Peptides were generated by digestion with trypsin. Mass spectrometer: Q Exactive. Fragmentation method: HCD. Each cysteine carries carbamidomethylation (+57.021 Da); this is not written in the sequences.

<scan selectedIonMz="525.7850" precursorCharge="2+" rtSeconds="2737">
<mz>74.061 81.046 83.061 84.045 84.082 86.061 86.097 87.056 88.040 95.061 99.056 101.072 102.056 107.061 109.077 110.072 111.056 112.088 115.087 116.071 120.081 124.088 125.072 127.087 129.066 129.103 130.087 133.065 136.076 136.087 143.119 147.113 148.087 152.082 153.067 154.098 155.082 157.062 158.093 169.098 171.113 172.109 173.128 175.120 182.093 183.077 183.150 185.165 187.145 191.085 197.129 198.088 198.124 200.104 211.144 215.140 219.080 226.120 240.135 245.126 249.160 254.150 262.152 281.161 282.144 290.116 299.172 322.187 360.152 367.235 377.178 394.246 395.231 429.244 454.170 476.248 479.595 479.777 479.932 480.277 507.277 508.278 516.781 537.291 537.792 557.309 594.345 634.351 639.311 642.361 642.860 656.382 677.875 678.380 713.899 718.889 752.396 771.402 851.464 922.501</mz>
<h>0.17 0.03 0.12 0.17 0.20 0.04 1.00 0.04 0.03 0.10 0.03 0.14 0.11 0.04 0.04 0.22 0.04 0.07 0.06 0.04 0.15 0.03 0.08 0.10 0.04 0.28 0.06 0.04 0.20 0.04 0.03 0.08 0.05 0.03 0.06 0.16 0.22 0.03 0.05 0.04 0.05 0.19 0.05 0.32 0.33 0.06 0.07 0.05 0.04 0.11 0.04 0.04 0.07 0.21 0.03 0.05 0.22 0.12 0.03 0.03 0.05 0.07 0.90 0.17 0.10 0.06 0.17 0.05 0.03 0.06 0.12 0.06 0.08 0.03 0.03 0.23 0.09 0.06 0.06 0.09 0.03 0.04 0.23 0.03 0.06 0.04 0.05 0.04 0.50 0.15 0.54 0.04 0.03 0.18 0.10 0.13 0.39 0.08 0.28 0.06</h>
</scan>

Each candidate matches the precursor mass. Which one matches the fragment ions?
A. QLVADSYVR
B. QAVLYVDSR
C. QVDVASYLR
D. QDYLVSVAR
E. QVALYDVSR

QAVLYVDSR, listed as B. The b and y ions that match come to 3 for A, 10 for B, 2 for C, 2 for D and 7 for E.

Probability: 0.99
Assignments: 86.097: immonium L/I | 262.152: y2+ | 639.311: y5+ | 752.396: y6+ | 182.093: b2-H2O+ | 175.120: y1+ | 851.464: y7+ | 476.248: y4+ | 516.781: prec-H2O++ | 200.104: b2+ | 136.076: immonium Y | 172.109: a2+ | 84.045: immonium Q-NH3 | 281.161: b3-H2O+ | 299.172: b3+ | 101.072: a1+ | 377.178: y3+ | 282.144: b3-NH3+ | 771.402: b7-H2O+ | 395.231: b4-NH3+ | 112.088: immonium R-NH3 | 394.246: b4-H2O+ | 183.077: b2-NH3+ | 922.501: y8+ | 171.113: int. AV | 158.093: y1-NH3+ | 656.382: b6-H2O+ | 557.309: b5-H2O+ | 245.126: y2-NH3+ | 360.152: y3-NH3+ | 143.119: int. AV-CO | 88.040: immonium D